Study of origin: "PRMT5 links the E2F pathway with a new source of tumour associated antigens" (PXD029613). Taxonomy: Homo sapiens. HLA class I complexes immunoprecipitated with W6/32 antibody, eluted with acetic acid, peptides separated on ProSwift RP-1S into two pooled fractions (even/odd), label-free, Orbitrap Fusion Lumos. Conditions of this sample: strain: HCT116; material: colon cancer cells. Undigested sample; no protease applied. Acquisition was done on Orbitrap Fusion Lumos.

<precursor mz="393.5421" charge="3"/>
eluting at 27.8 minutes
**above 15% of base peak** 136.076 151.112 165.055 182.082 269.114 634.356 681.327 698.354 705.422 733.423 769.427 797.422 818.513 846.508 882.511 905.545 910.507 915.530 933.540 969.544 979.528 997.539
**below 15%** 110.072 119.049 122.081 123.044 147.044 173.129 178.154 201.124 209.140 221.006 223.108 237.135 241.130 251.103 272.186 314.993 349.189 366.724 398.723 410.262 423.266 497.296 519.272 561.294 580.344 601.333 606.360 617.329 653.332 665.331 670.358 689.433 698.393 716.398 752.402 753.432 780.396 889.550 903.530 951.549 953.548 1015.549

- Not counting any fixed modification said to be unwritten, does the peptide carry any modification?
  Yes. Modification(s): oxidation on M3.

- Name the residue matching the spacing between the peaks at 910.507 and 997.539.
  The residue mass of serine (S) is 87.032, which matches the gap of 87.032.

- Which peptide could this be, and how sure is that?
  #1 TRM(+15.99)RHVISY - firm, 99%

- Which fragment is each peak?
  182.082 [y1], 269.114 [y2], 561.294 [b4], 698.354 [b5], 797.422 [b6], 910.507 [b7], 997.539 [b8], 251.103 [y2-H2O], 241.130 [b2-NH3], 497.296 [b4-CH4SO], 634.356 [b5-CH4SO], 681.327 [b5-NH3], 733.423 [b6-CH4SO], 780.396 [b6-NH3], 846.508 [b7-CH4SO], 933.540 [b8-CH4SO], 979.528 [b8-H2O], 670.358 [a5], 769.427 [a6], 882.511 [a7], 969.544 [a8], 110.072 [H immonium], 136.076 [Y immonium]

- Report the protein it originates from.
  Cytochrome b-c1 complex subunit 8 (UQCRQ, O14949), residues 9 to 17.

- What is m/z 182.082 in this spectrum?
  m/z: 182.082 | Ion: y1 | Description: the last residue (Y), charge 1+